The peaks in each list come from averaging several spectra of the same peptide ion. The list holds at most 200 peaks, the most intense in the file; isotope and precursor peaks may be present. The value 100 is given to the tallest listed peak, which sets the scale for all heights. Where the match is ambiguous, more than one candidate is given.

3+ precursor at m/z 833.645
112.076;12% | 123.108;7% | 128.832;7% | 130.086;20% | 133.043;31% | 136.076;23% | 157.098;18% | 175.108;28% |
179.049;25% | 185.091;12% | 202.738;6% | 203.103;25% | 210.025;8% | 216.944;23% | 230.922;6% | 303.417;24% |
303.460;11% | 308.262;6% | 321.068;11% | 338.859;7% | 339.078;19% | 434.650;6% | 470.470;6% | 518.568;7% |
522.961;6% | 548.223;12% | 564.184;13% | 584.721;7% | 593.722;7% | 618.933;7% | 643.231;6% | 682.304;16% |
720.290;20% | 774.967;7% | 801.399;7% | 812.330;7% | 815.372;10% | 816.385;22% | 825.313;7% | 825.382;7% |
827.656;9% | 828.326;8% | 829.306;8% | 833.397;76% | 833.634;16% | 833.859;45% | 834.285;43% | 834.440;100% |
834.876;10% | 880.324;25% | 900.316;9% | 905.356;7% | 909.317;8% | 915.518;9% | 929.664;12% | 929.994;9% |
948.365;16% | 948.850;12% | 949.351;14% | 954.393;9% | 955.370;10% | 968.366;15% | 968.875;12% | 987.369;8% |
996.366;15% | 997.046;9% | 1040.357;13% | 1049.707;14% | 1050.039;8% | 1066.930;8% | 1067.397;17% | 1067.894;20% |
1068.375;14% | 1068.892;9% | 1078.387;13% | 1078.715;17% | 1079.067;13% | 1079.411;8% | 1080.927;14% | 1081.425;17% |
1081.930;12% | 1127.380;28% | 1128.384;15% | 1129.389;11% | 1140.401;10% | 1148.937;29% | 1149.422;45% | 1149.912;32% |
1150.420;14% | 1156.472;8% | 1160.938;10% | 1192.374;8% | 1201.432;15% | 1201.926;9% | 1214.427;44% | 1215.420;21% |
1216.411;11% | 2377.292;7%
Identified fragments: 179.049: y1 | 339.078: y2 | 564.184: y4 | 720.290: y5 | 880.324: y6 | 1040.357: y7 | 1127.380: y8 | 1214.427: y9 | 909.317: y14 2+ | 987.369: y15 2+ | 1067.397: y16 2+ | 1148.937: y17 2+ | 203.103: b2 | 682.304: b5 | 593.722: b9 2+ | 968.366: b15 2+ | 1080.927: b17 2+ | 1160.938: b18 2+ | 321.068: y2-H2O | 900.316: y14-H2O 2+ | 1140.401: y17-NH3 2+ | 185.091: b2-H2O | 584.721: b9-H2O 2+ | 175.108: a2 | 827.656: prec-H2O 3+ | 833.634: prec 3+ | 133.043: imm C(cam) | 136.076: imm Y | 968.875: b15 2+ iso1 | 1067.894: y16 2+ iso1 | 1081.425: b17 2+ iso1 | 1081.930: b17 2+ iso2 | 1128.384: y8 iso1 | 1129.389: y8 iso2 | 1149.422: y17 2+ iso1 | 1149.912: y17 2+ iso2 | 1150.420: y17 2+ iso3 | 1215.420: y9 iso1 | 1216.411: y9 iso2
Hits:
- TTYC(cam)RPSC(cam)C(cam)VSSC(cam)C(cam)RPQC(cam)C(cam) | almost certain
Elemental formula: C93H151N33O34S7 | Share of listed intensity explained: 46% | Residues whose order the peaks leave open: P6-C9, P16-Q17

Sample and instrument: Sample origin: Escherichia coli. The experiment used HCD for fragmentation.